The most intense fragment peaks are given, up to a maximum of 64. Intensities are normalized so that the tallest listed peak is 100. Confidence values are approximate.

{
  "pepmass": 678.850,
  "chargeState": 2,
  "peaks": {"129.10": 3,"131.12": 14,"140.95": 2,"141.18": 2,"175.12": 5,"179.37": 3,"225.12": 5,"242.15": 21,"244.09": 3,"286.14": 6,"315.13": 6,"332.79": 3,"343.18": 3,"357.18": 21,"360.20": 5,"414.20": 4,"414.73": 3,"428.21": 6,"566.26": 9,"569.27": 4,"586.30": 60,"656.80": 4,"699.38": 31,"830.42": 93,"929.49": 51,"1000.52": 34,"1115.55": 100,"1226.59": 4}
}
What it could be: {"LQDAVMLPENAR": 0.99}
Modifications: none; Molecular formula: C57H97N17O19S; Theoretical neutral mass: 1355.6867 Da; Share of listed intensity explained: 91%; Bond coverage: 8 of 11; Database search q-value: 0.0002
Assigned peaks: y10 1115.55, y7 830.42, y5 586.30, y8 929.49, y9 1000.52, y6 699.38, b2 242.15, b3 357.18, QDA internal 315.13, b4 428.21, DAV internal 286.14, y1 175.12, y3 360.20, b2-NH3 225.12, y5-NH3 569.27, y11-NH3 1226.59, QDAV internal 414.20, QD internal 244.09

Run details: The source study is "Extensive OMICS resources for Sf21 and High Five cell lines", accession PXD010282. The study's record names Spodoptera frugiperda and Trichoplusia ni. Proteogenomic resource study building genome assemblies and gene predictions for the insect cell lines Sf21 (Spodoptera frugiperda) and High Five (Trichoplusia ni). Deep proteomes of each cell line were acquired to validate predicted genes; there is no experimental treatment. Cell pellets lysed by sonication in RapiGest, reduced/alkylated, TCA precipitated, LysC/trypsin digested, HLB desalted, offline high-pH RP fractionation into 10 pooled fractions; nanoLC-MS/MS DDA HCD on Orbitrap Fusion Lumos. Conditions of this sample: strain: High Five; material: cells; extract: tryptic peptides, high pH reversed-phase prefractionated; method: MaxQuant Andromeda peak list, HCD FTMS. Peptides were generated by digestion with trypsin. The peak lists were processed by MaxQuant, which moves fragments of known charge to their 1+ m/z.